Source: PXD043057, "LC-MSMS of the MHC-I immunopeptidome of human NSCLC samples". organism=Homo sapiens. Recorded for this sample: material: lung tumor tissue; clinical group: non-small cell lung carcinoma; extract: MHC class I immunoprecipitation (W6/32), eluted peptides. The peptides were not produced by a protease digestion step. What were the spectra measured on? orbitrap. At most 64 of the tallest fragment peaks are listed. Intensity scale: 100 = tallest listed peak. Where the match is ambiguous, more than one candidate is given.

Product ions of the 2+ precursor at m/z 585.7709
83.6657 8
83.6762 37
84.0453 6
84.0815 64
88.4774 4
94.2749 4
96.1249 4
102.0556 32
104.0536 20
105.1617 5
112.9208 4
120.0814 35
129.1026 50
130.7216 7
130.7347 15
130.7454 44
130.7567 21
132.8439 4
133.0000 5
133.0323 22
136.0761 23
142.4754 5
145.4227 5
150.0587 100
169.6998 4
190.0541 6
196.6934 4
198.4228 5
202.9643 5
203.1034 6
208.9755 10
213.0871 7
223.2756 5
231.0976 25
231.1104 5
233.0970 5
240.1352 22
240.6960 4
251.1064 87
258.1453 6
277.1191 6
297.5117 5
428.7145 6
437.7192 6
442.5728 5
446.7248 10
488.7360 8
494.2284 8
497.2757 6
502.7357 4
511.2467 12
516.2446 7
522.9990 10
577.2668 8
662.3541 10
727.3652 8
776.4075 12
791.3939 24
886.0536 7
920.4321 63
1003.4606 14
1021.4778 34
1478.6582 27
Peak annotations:
Imm-E-H2O: 84.0453
Imm-K-NH3: 84.0815
Imm-E: 102.0556
Imm-M: 104.0536
Imm-F: 120.0814
y1: 150.0587
int. ET-CO: 203.1034
int. ET-H2O: 213.0871
int. ET: 231.0976
y2-H2O: 233.0970
b2-H2O: 240.1352
y2: 251.1064
b2: 258.1453
int. EF: 277.1191
b4-H2O: 497.2757
b8-NH3²⁺: 502.7357
b8²⁺: 511.2467
b5: 662.3541
b6: 791.3939
b7: 920.4321
b8: 1021.4778
Possible sequences:
- KEKEFEETM: 99%
Chemical formula: C50H79N11O19S | Monoisotopic mass: 1169.5274 Da | Matched intensity: 56% | Taxon: Homo sapiens | Stretches of unproven order: K1-E2, K3-F5